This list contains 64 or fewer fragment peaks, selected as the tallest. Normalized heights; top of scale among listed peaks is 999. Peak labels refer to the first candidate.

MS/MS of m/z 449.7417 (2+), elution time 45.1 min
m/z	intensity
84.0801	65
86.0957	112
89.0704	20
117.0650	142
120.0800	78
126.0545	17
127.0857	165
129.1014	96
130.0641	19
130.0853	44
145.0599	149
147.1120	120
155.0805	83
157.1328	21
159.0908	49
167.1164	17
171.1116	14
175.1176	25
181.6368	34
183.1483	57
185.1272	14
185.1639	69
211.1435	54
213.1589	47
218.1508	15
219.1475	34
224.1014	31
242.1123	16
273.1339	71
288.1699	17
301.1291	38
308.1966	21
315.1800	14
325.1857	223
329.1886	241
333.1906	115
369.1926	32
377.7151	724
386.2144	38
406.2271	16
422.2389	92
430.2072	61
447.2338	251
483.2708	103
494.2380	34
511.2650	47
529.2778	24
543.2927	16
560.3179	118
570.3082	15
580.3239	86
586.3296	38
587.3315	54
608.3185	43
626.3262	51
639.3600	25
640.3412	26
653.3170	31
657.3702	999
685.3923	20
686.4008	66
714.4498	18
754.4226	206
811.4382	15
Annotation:
* 84.0801 = Imm-K-NH3
* 86.0957 = Imm-L/I
* 117.0650 = a2
* 127.0857 = internal-GP-CO
* 129.1014 = y1-H2O
* 130.0853 = y1-NH3
* 145.0599 = b2
* 147.1120 = y1
* 155.0805 = internal-GP
* 159.0908 = Imm-W
* 183.1483 = internal-PI-CO
* 211.1435 = internal-PI
* 224.1014 = b3-H2O
* 242.1123 = b3
* 273.1339 = internal-NW-CO
* 301.1291 = internal-NW
* 308.1966 = internal-PPI
* 315.1800 = y2-H2O
* 325.1857 = internal-PIN
* 329.1886 = y5²⁺
* 333.1906 = y2
* 377.7151 = y6²⁺
* 406.2271 = y7²⁺
* 422.2389 = internal-PPIN
* 430.2072 = y3-NH3
* 447.2338 = y3
* 511.2650 = internal-PINW
* 543.2927 = y4-NH3
* 560.3179 = y4
* 608.3185 = internal-PPINW
* 640.3412 = y5-NH3
* 657.3702 = y5
* 754.4226 = y6
* 811.4382 = y7
Shortlist:
1) SGPPINWK (0.99)
Modifications: none
Chemical formula: C42H63N11O11
Calculated mass: 897.4709 Da
Precursor error: -2.2 ppm
Cleavage: one end was not made by the enzyme

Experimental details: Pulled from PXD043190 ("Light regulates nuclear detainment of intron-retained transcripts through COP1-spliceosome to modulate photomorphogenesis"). Taxon: Arabidopsis thaliana. Conditions of this sample: genotype: DCS2 overexpression (YFP tag); treatment: immunoprecipitation bait DCS2 (YFP tag). Proteolysis: trypsin. Recorded with HCD fragmentation (instrument: Orbitrap Fusion).